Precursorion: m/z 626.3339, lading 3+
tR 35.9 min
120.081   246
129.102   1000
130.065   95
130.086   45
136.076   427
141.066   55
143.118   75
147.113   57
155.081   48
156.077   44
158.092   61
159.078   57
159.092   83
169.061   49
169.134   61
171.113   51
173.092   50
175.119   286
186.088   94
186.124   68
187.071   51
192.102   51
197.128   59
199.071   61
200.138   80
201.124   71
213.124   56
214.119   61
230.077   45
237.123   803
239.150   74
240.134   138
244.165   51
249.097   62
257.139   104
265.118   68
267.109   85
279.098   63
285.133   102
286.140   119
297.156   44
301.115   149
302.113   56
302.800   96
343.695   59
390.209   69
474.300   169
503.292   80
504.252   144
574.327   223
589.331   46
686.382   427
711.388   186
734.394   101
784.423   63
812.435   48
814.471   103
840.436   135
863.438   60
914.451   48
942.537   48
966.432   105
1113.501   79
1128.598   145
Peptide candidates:
* TYDGLAKGEQKPDVTVR 90%
PTMs: none | Formula: C81H133N23O28 | Monoisotopic mass: 1875.9690 Da | Mass error: +5.8 ppm | Bonds covered: 8 of 16 | Measured neutral mass: 1875.980 Da
Ion assignments: 136.08: immonium Y | 158.09: y1-NH3 | 175.12: y1 | 237.12: a2 | 265.12: b2 | 286.14: int. DGL | 343.70: y6²⁺ | 474.30: y4 | 589.33: y5 | 686.38: y6 | 814.47: y7 | 942.54: y8 | 1128.60: y10

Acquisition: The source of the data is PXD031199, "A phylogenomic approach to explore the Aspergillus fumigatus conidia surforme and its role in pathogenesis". Recorded for this sample: material: conidial surface peptides (trypsin shaving); medium: potato dextrose agar. The protease here was trypsin. Instrument of acquisition: Q Exactive HF.